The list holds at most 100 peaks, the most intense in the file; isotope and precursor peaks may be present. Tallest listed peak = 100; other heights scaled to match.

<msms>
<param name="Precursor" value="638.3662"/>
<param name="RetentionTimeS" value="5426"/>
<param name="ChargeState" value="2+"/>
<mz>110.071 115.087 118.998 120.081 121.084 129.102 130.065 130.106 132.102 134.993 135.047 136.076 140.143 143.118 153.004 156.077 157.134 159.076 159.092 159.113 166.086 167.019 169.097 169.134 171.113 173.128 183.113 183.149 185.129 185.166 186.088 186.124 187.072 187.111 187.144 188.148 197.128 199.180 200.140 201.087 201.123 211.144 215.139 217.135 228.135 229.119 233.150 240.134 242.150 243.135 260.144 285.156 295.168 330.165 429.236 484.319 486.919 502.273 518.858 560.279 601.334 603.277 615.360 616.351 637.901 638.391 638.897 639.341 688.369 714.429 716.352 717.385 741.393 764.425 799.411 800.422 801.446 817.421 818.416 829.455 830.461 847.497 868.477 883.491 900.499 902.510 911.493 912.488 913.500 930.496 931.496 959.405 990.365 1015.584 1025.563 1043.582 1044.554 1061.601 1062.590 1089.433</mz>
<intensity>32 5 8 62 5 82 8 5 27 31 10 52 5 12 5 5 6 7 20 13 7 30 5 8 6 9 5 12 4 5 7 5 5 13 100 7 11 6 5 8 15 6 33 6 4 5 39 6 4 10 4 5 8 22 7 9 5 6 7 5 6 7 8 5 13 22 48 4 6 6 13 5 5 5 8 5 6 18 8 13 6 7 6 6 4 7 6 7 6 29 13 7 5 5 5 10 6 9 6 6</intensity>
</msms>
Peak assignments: 132.102 is y1, 233.150 is y2, 847.497 is y7, 1061.601 is y9, 215.139 is b2, 330.165 is b3, 429.236 is b4, 560.279 is b5, 688.369 is b6, 817.421 is b7, 930.496 is b8, 1043.582 is b9, 1044.554 is y9-NH3, 197.128 is b2-H2O, 799.411 is b7-H2O, 912.488 is b8-H2O, 1025.563 is b9-H2O, 187.144 is a2, 1015.584 is a9, 502.273 is int. MKEL, 188.148 is a2 isotope, 931.496 is b8 isotope
Best match: TLDVMKELITL [99%]
Modified residues: none | Formula: C57H102N12O18S | Monoisotopic mass: 1274.7156 Da | Explained intensity: 31% | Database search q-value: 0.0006 | Source protein: Uridine 5'-monophosphate synthase (UMPS, P11172) | Position in protein: 291-301 | Species: Homo sapiens

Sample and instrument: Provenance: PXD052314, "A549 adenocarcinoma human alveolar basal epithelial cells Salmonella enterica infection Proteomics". Organisms in this study: Escherichia coli and Homo sapiens. Recorded for this sample: strain: A549; material: cells. No protease step here; the peptides were measured undigested. The spectra come from Orbitrap Exploris 480, and fragmentation was by HCD.